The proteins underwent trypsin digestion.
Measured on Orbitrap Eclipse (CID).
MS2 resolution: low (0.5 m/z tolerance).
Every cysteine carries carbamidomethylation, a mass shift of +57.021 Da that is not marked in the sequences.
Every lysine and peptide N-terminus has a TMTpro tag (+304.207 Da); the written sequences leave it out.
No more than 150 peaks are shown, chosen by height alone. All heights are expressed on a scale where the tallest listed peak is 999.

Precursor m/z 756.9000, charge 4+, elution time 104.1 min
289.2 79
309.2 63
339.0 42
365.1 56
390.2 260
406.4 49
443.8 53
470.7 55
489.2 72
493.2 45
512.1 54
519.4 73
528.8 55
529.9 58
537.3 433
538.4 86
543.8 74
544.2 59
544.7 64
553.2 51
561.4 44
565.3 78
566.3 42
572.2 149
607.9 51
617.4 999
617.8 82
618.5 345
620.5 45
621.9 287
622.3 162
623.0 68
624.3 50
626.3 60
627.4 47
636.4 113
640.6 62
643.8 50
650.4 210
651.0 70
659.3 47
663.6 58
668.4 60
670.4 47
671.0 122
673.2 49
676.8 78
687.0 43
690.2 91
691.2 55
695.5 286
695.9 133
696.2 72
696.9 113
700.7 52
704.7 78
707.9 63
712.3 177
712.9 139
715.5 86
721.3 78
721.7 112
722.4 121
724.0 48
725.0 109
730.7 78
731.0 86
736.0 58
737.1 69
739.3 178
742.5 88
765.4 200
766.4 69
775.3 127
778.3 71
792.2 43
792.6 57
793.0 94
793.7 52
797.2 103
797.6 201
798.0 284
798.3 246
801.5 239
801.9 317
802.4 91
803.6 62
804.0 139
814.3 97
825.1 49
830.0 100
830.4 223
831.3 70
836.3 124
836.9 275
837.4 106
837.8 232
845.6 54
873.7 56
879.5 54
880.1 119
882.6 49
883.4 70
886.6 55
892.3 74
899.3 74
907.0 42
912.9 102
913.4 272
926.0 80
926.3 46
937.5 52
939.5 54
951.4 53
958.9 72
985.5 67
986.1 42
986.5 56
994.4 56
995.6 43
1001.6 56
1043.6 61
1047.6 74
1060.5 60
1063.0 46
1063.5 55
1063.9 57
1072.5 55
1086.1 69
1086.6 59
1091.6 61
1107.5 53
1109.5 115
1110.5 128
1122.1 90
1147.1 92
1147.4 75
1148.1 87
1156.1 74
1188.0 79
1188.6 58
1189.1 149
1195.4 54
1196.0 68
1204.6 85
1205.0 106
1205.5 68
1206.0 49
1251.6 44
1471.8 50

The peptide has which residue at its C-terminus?
R = arginine.

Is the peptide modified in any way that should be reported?
No modifications to list.

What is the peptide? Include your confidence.
LAQPPAGFGVFLVANEDGTADIFTGGR
Confidence: 99%

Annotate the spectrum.
289.2: y3
390.2: y4
489.2: b2
537.3: y5
538.4: y5 iso1
617.4: b3
650.4: y6
676.8: y13++
712.3: y14++
765.4: y7
766.4: y7 iso1
801.9: b13++
836.3: y8
836.9: b14++
882.6: b6
937.5: y9
939.5: b7
994.4: y10
995.6: y10 iso1
1043.6: y20++
1086.6: b8
1109.5: y11
1147.1: y23-H2O++
1156.1: y23++
1205.0: y24++